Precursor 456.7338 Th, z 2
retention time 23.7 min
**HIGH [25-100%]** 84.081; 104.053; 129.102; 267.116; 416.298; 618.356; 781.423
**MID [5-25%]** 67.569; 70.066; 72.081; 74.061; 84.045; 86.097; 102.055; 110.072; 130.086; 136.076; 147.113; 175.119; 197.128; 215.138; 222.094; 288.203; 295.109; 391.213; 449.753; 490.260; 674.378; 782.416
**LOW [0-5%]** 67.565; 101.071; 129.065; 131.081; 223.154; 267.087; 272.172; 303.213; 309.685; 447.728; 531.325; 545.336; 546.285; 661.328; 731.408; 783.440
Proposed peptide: MYSDLRK, probability 0.99
Chemical formula: C39H65N11O12S; Precursor mass error: -0.5 ppm; Intensity explained: 66%; Bonds covered: 6 of 6; Species: Homo sapiens; Neutral mass: 911.453 Da
Fragment assignments:
Imm-K-NH3	84.081
Imm-L/I	86.097
Imm-M	104.053
y1-H2O	129.102
y1-NH3	130.086
Imm-Y	136.076
y1	147.113
a2	267.116
b2	295.109
y2	303.213
y5 2+	309.685
y6 2+	391.213
y3	416.298
precursor-H2O 2+	447.728
y4	531.325
y5	618.356
y6	781.423

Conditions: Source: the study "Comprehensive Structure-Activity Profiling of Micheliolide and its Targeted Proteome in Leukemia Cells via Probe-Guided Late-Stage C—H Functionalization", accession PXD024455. The origin of the sample is Homo sapiens. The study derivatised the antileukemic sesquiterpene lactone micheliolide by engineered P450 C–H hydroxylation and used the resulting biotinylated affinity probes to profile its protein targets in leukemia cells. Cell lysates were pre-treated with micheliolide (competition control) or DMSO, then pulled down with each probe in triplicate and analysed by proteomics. Sample details: strain: M9-ENL1; material: cell lysate; extract: neutravidin pull-down with biotinylated micheliolide probe. Proteins were proteolysed with trypsin. Fragmentation: HCD; instrument: Q Exactive Plus.